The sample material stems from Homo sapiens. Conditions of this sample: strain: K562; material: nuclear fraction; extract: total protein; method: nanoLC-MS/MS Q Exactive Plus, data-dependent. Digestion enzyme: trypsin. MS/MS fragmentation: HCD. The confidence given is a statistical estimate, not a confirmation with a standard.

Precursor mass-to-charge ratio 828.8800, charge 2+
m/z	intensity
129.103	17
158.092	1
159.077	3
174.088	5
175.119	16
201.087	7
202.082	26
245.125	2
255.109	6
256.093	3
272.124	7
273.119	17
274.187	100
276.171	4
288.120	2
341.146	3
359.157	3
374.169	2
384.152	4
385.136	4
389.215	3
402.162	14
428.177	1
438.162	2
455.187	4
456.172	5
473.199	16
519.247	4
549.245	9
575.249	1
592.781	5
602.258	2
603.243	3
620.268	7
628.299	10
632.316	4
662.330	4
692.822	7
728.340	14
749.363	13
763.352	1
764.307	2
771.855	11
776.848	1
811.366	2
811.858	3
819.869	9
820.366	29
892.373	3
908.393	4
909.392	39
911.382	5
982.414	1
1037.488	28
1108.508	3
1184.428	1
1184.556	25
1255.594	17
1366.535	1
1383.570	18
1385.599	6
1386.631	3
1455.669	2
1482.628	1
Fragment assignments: [(175.119, "y1 +R"), (274.187, "y2 +V"), (389.215, "y3 +D"), (549.245, "y4 +C(+57.02)"), (662.330, "y5 +I"), (749.363, "y6 +S"), (909.392, "y7 +C(+57.02)"), (1037.488, "y8 +K"), (519.247, "y8²⁺"), (1184.556, "y9 +F"), (592.781, "y9²⁺"), (1255.594, "y10 +A"), (628.299, "y10²⁺"), (692.822, "y11²⁺ +E"), (1455.669, "y12 +A"), (728.340, "y12²⁺"), (771.855, "y13²⁺ +S"), (202.082, "b2 +NS"), (273.119, "b3 +A"), (402.162, "b4 +E"), (473.199, "b5 +A"), (620.268, "b6 +F"), (908.393, "b8 +KC(+57.02)"), (1108.508, "b10 +SI"), (1383.570, "b12 +C(+57.02)D"), (1482.628, "b13 +V"), (158.092, "y1-NH3"), (892.373, "y7-NH3"), (255.109, "b3-H2O"), (256.093, "b3-NH3"), (384.152, "b4-H2O"), (385.136, "b4-NH3"), (455.187, "b5-H2O"), (456.172, "b5-NH3"), (602.258, "b6-H2O"), (603.243, "b6-NH3"), (1366.535, "b12-NH3"), (174.088, "a2"), (245.125, "a3"), (374.169, "a4"), (819.869, "precursor-H2O²⁺"), (820.366, "precursor-NH3²⁺"), (159.077, "int. SA"), (201.087, "int. AE"), (272.124, "int. AEA"), (276.171, "int. FK"), (288.120, "int. SAE"), (359.157, "int. SAEA")]
Match: NSAEAFKC(+57.02)SIC(+57.02)DVR
Conf.: very high, 99%
Also possible: none found
Modified residues: carbamidomethylation on C8 and carbamidomethylation on C11 | Calculated mass: 1655.7396 Da | Error: +3.5 ppm | Share of listed intensity explained: 91% | Neutral mass: 1655.745 Da | Order not fixed by the main ion series: none